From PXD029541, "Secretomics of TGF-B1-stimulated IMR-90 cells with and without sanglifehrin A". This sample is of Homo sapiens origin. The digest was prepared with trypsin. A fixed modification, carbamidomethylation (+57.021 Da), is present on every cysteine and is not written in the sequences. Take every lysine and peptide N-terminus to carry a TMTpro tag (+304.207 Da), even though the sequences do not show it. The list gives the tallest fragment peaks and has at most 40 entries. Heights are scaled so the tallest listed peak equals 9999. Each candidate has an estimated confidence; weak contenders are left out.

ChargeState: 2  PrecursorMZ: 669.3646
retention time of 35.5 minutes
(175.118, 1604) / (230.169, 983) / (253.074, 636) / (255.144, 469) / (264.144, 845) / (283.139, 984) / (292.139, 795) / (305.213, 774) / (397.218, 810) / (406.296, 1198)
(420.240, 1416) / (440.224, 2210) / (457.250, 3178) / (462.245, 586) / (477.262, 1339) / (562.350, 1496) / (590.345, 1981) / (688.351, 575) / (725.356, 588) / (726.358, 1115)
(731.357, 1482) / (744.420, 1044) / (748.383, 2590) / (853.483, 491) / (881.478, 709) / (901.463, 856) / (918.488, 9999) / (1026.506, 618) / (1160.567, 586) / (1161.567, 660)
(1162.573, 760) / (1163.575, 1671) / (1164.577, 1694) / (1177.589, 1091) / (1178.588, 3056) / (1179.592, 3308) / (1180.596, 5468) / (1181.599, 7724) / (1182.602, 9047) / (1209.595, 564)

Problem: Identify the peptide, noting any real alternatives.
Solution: DGLPGHPGQR
Confidence: secure

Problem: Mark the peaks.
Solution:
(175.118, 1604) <y1> / (230.169, 983) <unassigned> / (253.074, 636) <unassigned> / (255.144, 469) <unassigned> / (264.144, 845) <unassigned> / (283.139, 984) <internal PGQ> / (292.139, 795) <internal PGH> / (305.213, 774) <cleaved tag> / (397.218, 810) <unassigned> / (406.296, 1198) <unassigned>
(420.240, 1416) <b1> / (440.224, 2210) <y4-NH3> / (457.250, 3178) <y4> / (462.245, 586) <unassigned> / (477.262, 1339) <b2> / (562.350, 1496) <a3> / (590.345, 1981) <b3> / (688.351, 575) <unassigned> / (725.356, 588) <unassigned> / (726.358, 1115) <unassigned>
(731.357, 1482) <y7-NH3> / (744.420, 1044) <b5> / (748.383, 2590) <y7> / (853.483, 491) <a6> / (881.478, 709) <b6> / (901.463, 856) <y9-NH3> / (918.488, 9999) <y9> / (1026.506, 618) <unassigned> / (1160.567, 586) <unassigned> / (1161.567, 660) <unassigned>
(1162.573, 760) <unassigned> / (1163.575, 1671) <unassigned> / (1164.577, 1694) <unassigned> / (1177.589, 1091) <unassigned> / (1178.588, 3056) <unassigned> / (1179.592, 3308) <unassigned> / (1180.596, 5468) <unassigned> / (1181.599, 7724) <unassigned> / (1182.602, 9047) <unassigned> / (1209.595, 564) <unassigned>

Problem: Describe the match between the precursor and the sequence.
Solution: Calc. m/z 669.3659, error -1.9 ppm.